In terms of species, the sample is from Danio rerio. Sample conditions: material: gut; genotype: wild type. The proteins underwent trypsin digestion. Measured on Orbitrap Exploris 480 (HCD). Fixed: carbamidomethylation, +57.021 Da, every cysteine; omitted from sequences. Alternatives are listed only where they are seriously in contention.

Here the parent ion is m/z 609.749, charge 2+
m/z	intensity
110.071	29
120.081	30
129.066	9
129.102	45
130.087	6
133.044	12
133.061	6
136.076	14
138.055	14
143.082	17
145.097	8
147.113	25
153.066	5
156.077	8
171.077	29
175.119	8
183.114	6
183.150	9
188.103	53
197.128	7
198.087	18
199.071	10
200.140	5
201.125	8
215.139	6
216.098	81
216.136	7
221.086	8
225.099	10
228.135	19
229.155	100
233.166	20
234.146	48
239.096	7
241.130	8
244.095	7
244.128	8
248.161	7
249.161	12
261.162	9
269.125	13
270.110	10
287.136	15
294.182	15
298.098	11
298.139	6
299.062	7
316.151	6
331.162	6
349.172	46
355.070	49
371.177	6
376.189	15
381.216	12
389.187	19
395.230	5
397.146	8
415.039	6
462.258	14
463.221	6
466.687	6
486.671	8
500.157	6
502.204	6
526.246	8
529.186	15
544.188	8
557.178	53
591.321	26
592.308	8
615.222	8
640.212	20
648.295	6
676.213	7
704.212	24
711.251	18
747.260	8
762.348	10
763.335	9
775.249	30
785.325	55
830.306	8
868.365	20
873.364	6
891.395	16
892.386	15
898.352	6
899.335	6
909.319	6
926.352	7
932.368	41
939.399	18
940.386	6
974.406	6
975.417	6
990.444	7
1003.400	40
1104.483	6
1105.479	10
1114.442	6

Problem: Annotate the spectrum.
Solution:
  229.155 y2
  389.187 y3
  526.246 y4
  785.325 y7
  932.368 y8
  466.687 y8^2
  1003.400 y9
  502.204 y9^2
  216.098 b2
  287.136 b3
  830.306 b8
  371.177 y3-H2O
  868.365 y8-CH4SO
  939.399 y9-CH4SO
  198.087 b2-H2O
  199.071 b2-NH3
  269.125 b3-H2O
  270.110 b3-NH3
  926.352 b9-CH4SO
  486.671 b9-H2O^2
  188.103 a2
  397.146 internal-GSDH
  500.157 internal-SDHC
  110.071 imm(H)
  133.044 imm(C(cam))

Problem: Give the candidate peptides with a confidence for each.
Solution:
* NTAM(+15.99)GSDHCPI, very strong, 99%

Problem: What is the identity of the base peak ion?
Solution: The peak at m/z 229.155 is the ion y2, which here means the last 2 residues (PI), charge 1+.

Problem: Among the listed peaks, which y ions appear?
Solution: y2, y3, y4, y7, y8 and y9.